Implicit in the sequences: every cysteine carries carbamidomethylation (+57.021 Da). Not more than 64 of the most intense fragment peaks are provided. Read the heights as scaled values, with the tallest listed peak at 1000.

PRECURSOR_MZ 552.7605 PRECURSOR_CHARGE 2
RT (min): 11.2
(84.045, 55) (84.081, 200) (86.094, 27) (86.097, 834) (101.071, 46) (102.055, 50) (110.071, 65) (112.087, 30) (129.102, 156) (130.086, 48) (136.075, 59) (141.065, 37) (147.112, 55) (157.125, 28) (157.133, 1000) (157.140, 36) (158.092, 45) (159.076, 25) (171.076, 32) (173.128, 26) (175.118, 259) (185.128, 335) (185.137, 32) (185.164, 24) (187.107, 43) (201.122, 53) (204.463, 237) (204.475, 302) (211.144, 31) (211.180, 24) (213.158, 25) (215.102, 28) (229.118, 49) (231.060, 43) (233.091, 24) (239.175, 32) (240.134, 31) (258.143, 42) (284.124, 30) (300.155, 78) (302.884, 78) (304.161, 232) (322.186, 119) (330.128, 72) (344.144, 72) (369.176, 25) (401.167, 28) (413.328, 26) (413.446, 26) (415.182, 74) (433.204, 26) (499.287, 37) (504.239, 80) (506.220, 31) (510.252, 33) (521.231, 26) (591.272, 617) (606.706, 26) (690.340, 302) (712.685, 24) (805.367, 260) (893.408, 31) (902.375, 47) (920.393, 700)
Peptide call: ALDDVSAEER
Match probability: 99%
Chemical formula: C44H73N13O20
Monoisotopic mass: 1103.5095 Da
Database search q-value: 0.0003
Precursor neutral mass: 1103.506 Da
Order not shown by the fragments: A1-L2
Annotated peaks:
(84.045, 55)(imm(E-H2O)) (84.081, 200)(?) (86.094, 27)(?) (86.097, 834)(imm(L/I)) (101.071, 46)(?) (102.055, 50)(imm(E)) (110.071, 65)(?) (112.087, 30)(imm(R-NH3)) (129.102, 156)(?) (130.086, 48)(?) (136.075, 59)(?) (141.065, 37)(int(SA-H2O)) (147.112, 55)(?) (157.125, 28)(?) (157.133, 1000)(a2) (157.140, 36)(?) (158.092, 45)(y1-NH3) (159.076, 25)(int(SA)) (171.076, 32)(?) (173.128, 26)(?) (175.118, 259)(y1) (185.128, 335)(b2) (185.137, 32)(?) (185.164, 24)(?) (187.107, 43)(int(VS)) (201.122, 53)(int(LD-CO)) (204.463, 237)(?) (204.475, 302)(?) (211.144, 31)(?) (211.180, 24)(?) (213.158, 25)(?) (215.102, 28)(int(DV)) (229.118, 49)(int(LD)) (231.060, 43)(int(DD)) (233.091, 24)(?) (239.175, 32)(?) (240.134, 31)(int(VSA-H2O)) (258.143, 42)(int(VSA)) (284.124, 30)(?) (300.155, 78)(b3) (302.884, 78)(?) (304.161, 232)(y2) (322.186, 119)(?) (330.128, 72)(int(DDV)) (344.144, 72)(int(LDD)) (369.176, 25)(?) (401.167, 28)(?) (413.328, 26)(?) (413.446, 26)(?) (415.182, 74)(b4) (433.204, 26)(y3) (499.287, 37)(?) (504.239, 80)(y4) (506.220, 31)(?) (510.252, 33)(?) (521.231, 26)(?) (591.272, 617)(y5) (606.706, 26)(?) (690.340, 302)(y6) (712.685, 24)(?) (805.367, 260)(y7) (893.408, 31)(?) (902.375, 47)(y8-H2O) (920.393, 700)(y8)

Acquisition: Organism(s): Mus musculus. Experimental condition: treatment: anti-MCCA antibody pull-down. Enzyme used for proteolysis: trypsin. Fragmentation was carried out by HCD, with Q Exactive as the instrument.